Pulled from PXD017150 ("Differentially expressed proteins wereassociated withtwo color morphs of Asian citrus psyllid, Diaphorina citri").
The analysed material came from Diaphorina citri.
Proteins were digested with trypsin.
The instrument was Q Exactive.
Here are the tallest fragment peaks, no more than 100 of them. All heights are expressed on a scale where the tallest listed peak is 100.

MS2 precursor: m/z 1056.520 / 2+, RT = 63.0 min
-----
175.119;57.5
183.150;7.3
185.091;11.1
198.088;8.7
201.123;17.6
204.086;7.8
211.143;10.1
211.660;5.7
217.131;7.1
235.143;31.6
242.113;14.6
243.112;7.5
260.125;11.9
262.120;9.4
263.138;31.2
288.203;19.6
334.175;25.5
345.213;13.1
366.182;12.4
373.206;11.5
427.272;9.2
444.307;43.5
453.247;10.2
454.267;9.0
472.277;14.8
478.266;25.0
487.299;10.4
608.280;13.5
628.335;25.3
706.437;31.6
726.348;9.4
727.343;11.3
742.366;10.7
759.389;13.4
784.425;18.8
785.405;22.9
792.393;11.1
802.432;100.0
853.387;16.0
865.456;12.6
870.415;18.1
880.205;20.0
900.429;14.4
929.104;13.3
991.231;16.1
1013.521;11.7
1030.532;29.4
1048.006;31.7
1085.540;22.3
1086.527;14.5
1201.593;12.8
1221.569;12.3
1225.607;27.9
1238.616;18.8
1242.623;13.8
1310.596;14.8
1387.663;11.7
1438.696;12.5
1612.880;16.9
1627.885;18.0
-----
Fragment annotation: 175.119 [y1 +R], 444.307 [y3 +IR], 802.432 [y6 +GWD], 1030.532 [y8 +ID], 1242.623 [y10 +PD], 263.138 [b2 +YV], 334.175 [b3 +A], 742.366 [b6 +FFN], 870.415 [b7 +Q], 1310.596 [b11], 427.272 [y3-17], 784.425 [y6-18], 785.405 [y6-17], 900.429 [y7-17], 1013.521 [y8-17], 1225.607 [y10-17], 853.387 [b7-17], 235.143 [a2], 1048.006 [parent-17^2+], 262.120 [internal FN], 366.182 [internal AFF]
Suggested sequence: YVAFFNQPDIDGWDIRR
ID confidence: 0.99
Mods: none
Bonds covered: 8 of 16
Order not fixed by the main ion series: Y1-V2, F4-N6, P8-D9, I10-D11, G12-D14, I15-R16